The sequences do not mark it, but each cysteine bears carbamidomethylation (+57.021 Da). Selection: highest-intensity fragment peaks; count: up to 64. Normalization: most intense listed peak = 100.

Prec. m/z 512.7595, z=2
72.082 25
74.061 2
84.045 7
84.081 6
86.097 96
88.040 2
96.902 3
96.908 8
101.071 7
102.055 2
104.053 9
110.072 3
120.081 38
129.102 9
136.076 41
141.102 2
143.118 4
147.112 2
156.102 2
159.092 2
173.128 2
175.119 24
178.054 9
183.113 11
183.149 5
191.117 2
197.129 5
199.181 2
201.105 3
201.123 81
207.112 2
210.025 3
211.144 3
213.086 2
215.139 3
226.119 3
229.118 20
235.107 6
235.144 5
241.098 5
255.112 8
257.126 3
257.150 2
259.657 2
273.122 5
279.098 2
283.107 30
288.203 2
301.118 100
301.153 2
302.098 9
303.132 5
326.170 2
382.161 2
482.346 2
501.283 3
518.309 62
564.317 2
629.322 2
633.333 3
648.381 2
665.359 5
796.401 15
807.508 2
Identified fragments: 175.119 = y1 +R; 288.203 = y2 +I; 564.317 = y4 +EF; 665.359 = y5 +T; 796.401 = y6 +M; 229.118 = b2 +LD; 201.123 = a2; 74.061 = T immonium; 84.045 = E-H2O immonium; 86.097 = L/I immonium; 88.040 = D immonium; 102.055 = E immonium; 104.053 = M immonium; 120.081 = F immonium
Call: LDMTEFIR (fair)

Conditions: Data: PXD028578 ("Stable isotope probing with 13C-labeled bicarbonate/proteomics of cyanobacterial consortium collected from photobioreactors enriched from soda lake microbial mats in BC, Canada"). This one is from Phormidium sp. OSCR. Recorded for this sample: material: cell pellet; treatment: 13C-bicarbonate (2% 13C); setting: stirred photobioreactor, 16:8 h light:dark. The peptides result from digestion with trypsin. Note that the data were acquired on Q Exactive with HCD fragmentation.